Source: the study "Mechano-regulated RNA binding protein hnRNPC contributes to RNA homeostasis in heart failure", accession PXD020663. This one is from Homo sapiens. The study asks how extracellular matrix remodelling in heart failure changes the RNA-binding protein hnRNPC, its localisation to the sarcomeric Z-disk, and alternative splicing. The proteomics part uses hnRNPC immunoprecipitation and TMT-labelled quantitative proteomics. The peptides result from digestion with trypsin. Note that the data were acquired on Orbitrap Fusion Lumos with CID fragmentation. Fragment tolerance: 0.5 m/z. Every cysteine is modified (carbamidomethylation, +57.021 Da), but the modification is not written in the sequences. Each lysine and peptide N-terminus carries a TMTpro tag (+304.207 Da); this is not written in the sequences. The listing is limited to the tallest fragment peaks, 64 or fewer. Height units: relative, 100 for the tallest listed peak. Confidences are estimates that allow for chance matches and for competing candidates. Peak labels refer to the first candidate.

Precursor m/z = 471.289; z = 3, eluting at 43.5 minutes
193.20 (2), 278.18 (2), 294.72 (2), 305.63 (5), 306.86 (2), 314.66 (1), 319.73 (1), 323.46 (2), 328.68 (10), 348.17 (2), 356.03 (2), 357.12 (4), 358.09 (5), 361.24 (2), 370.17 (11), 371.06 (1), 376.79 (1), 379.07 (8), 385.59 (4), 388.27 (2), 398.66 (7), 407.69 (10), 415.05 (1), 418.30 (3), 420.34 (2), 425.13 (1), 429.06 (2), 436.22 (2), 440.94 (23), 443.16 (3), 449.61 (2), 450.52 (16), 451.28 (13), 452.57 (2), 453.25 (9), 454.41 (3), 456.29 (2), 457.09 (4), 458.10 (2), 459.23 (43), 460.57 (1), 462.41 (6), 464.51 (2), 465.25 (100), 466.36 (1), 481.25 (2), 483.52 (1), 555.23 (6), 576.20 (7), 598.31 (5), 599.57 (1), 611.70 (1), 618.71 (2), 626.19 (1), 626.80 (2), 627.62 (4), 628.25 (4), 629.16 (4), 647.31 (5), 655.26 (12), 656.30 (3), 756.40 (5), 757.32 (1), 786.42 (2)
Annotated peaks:
b(2)²⁺: 278.18
b(3)²⁺ or y(3)²⁺: 328.68
b(4)²⁺ or y(4)²⁺: 379.07
b(5)²⁺: 407.69
b(1): 418.30
y(1): 451.28
parent-H2O³⁺: 465.25
b(2): 555.23
y(2): 598.31
a(3): 628.25
y(3): 655.26
y(4): 756.40
Possible identities:
1) IHTTGFK	0.98
Modified residues: only the fixed ones
Chemical formula: C53[13C]14H108N12[15N]4O16
Calculated mass: 1410.8480 Da
Share of listed intensity explained: 45%
Backbone bonds with an ion: 6 of 6
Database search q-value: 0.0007
Protein match: Dystrophin (DMD, P11532)
Position in protein: 585-591
Species: Homo sapiens
Neutral mass: 1410.845 Da
Order taken from the database: none